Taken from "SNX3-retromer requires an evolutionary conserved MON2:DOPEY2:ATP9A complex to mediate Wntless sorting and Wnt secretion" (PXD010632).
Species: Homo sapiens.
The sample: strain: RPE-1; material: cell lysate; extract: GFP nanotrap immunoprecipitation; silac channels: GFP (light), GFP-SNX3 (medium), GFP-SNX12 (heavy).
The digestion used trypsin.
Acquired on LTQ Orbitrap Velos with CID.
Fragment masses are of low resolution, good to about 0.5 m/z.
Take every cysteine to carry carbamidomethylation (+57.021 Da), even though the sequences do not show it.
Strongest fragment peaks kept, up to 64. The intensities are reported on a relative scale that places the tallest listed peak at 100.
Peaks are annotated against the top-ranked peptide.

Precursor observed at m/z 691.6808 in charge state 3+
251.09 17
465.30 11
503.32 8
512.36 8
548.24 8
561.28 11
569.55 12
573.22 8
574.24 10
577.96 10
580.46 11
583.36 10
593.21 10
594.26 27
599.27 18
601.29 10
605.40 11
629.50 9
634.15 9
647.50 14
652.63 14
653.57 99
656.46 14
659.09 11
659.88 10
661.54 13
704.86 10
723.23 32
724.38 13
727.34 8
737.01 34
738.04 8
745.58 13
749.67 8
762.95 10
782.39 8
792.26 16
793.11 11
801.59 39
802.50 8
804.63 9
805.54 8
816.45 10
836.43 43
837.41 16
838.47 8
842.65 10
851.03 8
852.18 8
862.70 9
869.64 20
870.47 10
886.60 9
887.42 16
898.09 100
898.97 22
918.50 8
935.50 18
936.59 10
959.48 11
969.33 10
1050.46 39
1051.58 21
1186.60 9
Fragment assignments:
y3	465.30
y4	594.26
y5	723.23
y6	836.43
y7	935.50
y8	1050.46
y9	1186.60
y10^2	629.50
y12^2	737.01
y13^2	801.59
y14^2	869.64
y15^2	898.09
y16^3	653.57
b5	601.29
b7	816.45
b8	887.42
b9^2	512.36
b15^2	886.60
b9-H2O^2	503.32
a2	251.09
a5	573.22
y5 M+1	724.38
y6 M+1	837.41
y7 M+1	936.59
y8 M+1	1051.58
Proposed sequence: DYGK[+8.0142]ESQAK[+8.0142]DVIEEYFK[+8.0142]
Assignment confidence: 0.99
Theoretical neutral mass: 2072.0164 Da
Precursor mass error: +2.0 ppm
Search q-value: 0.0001
From protein: Small ribosomal subunit protein eS12 (RPS12, P25398)